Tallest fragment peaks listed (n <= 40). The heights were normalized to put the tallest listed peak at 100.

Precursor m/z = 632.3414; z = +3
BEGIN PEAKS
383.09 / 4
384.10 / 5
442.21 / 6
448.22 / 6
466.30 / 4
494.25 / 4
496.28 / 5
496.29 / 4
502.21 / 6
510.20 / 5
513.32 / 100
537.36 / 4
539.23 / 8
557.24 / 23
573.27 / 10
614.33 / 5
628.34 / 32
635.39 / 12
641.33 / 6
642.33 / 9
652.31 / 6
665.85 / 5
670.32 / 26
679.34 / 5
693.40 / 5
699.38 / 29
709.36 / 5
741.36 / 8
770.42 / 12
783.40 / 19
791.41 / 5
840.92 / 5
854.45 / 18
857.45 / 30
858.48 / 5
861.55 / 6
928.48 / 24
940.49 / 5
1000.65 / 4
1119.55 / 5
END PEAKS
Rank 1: ALPALC[+57.0215]DLLASAADPQIR (confidence 99%)
Chemical formula: C82H139N23O26S | Intensity explained: 65% | Cleavages seen: 9 of 17 | Source protein: Importin-4 (IPO4, Q8TEX9) | Protein's organism: Homo sapiens | Measured neutral mass: 1894.002 Da | Order not fixed by the main ion series: A1-L5, C6-D7, P15-R18
Fragment matches:
BEGIN PEAKS
383.09 / 4 = none
384.10 / 5 = none
442.21 / 6 = internal-PALC[+57.0215]
448.22 / 6 = none
466.30 / 4 = b5
494.25 / 4 = none
496.28 / 5 = none
496.29 / 4 = y4-NH3
502.21 / 6 = none
510.20 / 5 = none
513.32 / 100 = y4
537.36 / 4 = none
539.23 / 8 = none
557.24 / 23 = internal-PALC[+57.0215]D
573.27 / 10 = none
614.33 / 5 = none
628.34 / 32 = y5
635.39 / 12 = none
641.33 / 6 = none
642.33 / 9 = none
652.31 / 6 = none
665.85 / 5 = none
670.32 / 26 = internal-PALC[+57.0215]DL
679.34 / 5 = none
693.40 / 5 = none
699.38 / 29 = y6
709.36 / 5 = none
741.36 / 8 = b7
770.42 / 12 = y7
783.40 / 19 = none
791.41 / 5 = none
840.92 / 5 = none
854.45 / 18 = b8
857.45 / 30 = y8
858.48 / 5 = none
861.55 / 6 = none
928.48 / 24 = y9
940.49 / 5 = none
1000.65 / 4 = none
1119.55 / 5 = none
END PEAKS

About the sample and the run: The sample was sourced from Homo sapiens. Sample conditions: strain: FreeStyle 293-F; material: cells; treatment: vehicle (DMSO); time: 10 min. Cleaved with trypsin.